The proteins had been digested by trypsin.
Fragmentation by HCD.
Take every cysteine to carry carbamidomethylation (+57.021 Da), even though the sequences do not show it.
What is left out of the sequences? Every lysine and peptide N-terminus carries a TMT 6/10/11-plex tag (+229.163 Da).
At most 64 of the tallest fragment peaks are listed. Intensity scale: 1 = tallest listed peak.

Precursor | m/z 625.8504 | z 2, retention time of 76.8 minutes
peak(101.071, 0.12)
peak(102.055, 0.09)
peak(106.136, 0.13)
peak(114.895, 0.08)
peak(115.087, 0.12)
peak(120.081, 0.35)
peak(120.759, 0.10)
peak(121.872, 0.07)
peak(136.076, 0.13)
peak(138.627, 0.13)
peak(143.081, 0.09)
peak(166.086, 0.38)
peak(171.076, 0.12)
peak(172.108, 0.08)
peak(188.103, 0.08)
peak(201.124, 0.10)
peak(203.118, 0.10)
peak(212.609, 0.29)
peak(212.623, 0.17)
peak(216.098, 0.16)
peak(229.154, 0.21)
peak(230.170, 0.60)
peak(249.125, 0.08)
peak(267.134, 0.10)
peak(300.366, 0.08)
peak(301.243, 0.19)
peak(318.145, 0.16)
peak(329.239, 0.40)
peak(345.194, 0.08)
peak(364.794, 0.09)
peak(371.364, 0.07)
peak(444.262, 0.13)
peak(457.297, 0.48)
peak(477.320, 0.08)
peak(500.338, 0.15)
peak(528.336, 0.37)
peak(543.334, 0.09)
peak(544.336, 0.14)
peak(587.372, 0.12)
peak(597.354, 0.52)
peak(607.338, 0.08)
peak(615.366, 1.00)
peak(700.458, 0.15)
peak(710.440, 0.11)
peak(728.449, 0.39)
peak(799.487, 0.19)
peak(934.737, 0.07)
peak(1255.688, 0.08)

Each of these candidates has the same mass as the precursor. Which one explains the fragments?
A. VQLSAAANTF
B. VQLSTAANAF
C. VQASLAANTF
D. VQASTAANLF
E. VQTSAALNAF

VQASLAANTF, candidate C.

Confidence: confident, 99%
Fragment annotation: 101.071 is imm Q, 115.087 is internal-AA-CO, 120.081 is imm F, 143.081 is internal-AA, 166.086 is y1, 188.103 is internal-NT-CO, 201.124 is internal-SL, 216.098 is internal-NT, 230.170 is cleaved tag, 249.125 is y2-H2O, 267.134 is y2, 301.243 is a1, 329.239 is b1, 457.297 is b2, 500.338 is a3, 528.336 is b3, 587.372 is a4, 597.354 is b4-H2O, 615.366 is b4, 700.458 is a5, 710.440 is b5-H2O, 728.449 is b5, 799.487 is b6